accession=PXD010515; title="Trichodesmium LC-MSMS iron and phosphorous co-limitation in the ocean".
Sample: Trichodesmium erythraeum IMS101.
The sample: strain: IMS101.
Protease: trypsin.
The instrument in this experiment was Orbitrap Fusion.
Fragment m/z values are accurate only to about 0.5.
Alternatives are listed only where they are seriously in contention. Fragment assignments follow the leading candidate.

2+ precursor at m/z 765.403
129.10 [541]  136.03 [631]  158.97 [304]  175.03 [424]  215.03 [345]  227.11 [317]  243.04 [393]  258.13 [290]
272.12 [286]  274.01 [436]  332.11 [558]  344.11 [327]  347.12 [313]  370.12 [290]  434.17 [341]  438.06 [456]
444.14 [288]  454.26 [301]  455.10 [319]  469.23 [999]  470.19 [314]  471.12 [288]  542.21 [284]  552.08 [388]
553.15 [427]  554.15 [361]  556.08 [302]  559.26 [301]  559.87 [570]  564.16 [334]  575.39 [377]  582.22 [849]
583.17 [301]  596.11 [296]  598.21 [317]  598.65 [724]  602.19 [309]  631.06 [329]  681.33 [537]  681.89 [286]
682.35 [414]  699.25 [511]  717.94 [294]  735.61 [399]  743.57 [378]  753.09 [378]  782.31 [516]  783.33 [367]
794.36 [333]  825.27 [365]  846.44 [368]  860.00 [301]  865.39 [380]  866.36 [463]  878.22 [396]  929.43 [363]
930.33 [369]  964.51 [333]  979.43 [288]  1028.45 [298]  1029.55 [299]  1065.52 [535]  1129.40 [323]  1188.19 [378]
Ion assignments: 158.97 = b2; 243.04 = y3-H2O; 272.12 = b3; 332.11 = y4; 469.23 = y5; 470.19 = y5 13C; 582.22 = y6; 583.17 = y6 13C; 681.33 = y7; 782.31 = y8; 929.43 = y9; 1028.45 = y10; 1129.40 = y11
Suggested sequence: SALETVM(ox)TVLHAGGK, 99%
Chemical formula: C65H112N18O22S; Calculated mass: 1528.7919 Da; Backbone bonds with an ion: 10 of 14; Stretches of unproven order: S1-A2, A12-K15